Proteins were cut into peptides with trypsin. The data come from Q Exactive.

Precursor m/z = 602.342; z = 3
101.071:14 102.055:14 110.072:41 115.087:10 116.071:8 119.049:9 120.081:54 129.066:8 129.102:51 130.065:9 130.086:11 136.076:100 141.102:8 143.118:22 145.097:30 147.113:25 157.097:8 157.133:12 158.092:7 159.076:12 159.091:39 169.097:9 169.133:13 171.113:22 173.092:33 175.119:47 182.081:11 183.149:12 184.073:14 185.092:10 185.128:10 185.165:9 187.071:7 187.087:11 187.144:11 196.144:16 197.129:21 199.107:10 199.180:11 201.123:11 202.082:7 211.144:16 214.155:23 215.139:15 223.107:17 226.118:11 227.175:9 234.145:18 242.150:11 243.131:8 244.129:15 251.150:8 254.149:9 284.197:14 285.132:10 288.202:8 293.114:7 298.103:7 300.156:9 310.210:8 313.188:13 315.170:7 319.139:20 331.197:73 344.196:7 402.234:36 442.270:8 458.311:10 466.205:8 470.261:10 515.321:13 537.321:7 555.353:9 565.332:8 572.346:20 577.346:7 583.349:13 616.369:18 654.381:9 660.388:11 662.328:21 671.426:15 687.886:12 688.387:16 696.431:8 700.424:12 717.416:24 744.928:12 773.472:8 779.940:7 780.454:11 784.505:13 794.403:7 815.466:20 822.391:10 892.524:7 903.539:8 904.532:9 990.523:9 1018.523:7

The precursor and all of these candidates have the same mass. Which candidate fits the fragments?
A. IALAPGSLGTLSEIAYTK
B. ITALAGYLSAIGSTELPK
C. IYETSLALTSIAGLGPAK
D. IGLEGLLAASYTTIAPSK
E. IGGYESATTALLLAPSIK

D = IGLEGLLAASYTTIAPSK. The b and y ion matches total 3 for A, 2 for B, 2 for C, 12 for D and 3 for E.

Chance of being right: 0.99
Ion assignments:
* 102.055 = imm E
* 129.102 = y1-H2O
* 130.086 = y1-NH3
* 136.076 = imm Y
* 143.118 = a2
* 147.113 = y1
* 157.097 = y3-H2O++
* 171.113 = b2
* 234.145 = y2
* 284.197 = b3
* 300.156 = GLE internal
* 313.188 = y3-H2O
* 331.197 = y3
* 402.234 = y4
* 442.270 = a5
* 470.261 = b5
* 515.321 = y5
* 555.353 = a6
* 565.332 = b6-H2O
* 583.349 = b6
* 616.369 = y6
* 687.886 = y14-H2O++
* 688.387 = y14-H2O++ iso1
* 696.431 = b7
* 717.416 = y7